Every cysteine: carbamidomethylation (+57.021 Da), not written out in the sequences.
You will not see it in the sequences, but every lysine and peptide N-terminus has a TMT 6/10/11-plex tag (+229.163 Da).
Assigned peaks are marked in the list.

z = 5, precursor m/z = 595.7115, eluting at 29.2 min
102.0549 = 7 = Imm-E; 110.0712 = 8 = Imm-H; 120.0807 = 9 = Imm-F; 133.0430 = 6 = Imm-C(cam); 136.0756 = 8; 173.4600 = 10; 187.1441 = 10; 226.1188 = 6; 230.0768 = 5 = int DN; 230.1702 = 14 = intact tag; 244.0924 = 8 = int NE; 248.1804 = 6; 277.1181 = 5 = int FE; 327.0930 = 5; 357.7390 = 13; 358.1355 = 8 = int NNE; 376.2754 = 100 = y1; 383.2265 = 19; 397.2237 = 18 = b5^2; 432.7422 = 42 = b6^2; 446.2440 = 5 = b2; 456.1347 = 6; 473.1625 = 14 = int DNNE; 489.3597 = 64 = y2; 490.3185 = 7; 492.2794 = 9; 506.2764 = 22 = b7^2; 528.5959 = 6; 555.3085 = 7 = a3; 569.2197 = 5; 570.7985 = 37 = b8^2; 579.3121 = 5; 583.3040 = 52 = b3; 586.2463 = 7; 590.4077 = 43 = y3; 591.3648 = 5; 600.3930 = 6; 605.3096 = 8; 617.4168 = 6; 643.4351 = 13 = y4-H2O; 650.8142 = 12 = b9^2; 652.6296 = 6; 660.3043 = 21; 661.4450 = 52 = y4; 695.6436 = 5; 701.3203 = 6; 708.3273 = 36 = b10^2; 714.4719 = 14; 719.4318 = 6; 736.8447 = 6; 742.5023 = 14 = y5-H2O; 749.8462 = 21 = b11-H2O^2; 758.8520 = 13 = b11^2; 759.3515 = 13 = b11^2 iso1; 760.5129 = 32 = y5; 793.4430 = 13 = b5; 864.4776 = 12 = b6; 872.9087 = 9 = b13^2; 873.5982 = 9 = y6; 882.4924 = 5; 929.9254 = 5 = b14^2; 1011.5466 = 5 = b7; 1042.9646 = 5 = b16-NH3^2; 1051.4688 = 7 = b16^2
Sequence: ESHPLAFECDTLDNNEIVATIK (99%)
Modified residues: only the fixed ones
Precursor mass error: +1.7 ppm
Explained intensity: 78%
Backbone bonds with an ion: 17 of 21
Source protein: Sperm acrosome membrane-associated protein 1 (SPACA1, Q9HBV2)
Taxon: Homo sapiens
Neutral mass: 2973.521 Da

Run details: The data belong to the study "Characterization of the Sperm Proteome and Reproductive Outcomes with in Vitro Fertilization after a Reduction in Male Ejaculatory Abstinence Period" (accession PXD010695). Taxon: Homo sapiens. Conditions of this sample: material: sperm from semen; clinical group: normal. The peptides result from digestion with trypsin. How were the spectra acquired? On Orbitrap Fusion, using HCD.